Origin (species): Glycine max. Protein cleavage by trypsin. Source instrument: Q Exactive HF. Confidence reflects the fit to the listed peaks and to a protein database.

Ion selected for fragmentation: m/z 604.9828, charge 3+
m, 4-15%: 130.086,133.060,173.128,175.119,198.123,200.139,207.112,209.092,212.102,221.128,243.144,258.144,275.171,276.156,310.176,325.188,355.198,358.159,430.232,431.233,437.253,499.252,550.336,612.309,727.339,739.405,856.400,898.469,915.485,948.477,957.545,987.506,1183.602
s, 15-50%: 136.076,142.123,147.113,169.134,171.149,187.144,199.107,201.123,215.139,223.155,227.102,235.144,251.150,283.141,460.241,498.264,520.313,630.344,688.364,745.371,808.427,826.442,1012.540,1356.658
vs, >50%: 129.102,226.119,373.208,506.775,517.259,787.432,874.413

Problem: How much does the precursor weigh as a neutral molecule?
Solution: Using (m/z − 1.00728) × 3, the mass is 1811.927 Da.

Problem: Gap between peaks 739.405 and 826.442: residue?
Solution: Here the gap is 87.037, a match for serine (S) with its residue mass of 87.032.

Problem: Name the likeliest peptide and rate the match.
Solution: LTNKPNASIEDIGSPEK (prob. 0.99)

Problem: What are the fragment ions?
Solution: y3 = 373.208 | y5 = 517.259 | y1-H2O = 129.102 | y8 = 874.413 | y7 = 745.371 | y6 = 630.344 | internal PE = 227.102 | y1 = 147.113 | a2 = 187.144 | b8 = 826.442 | b2 = 215.139 | internal SI = 201.123 | y13 = 1356.658 | y4 = 460.241 | b8-H2O = 808.427 | internal PNA = 283.141 | internal PE-CO = 199.107 | y1-NH3 = 130.086 | internal SI-CO = 173.128 | y5-H2O = 499.252 | y9 = 987.506 | internal PN = 212.102 | y2-H2O = 258.144 | y8-H2O = 856.400 | y3-H2O = 355.198 | internal IED = 358.159 | b11 = 1183.602 | b7 = 739.405 | internal NK = 243.144 | internal PE-H2O = 209.092 | y2 = 276.156

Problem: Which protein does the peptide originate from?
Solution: PsbP C-terminal domain-containing protein (GLYMA_03G123100, I1JN14), residues 162 to 178 (shared; other genes: 1).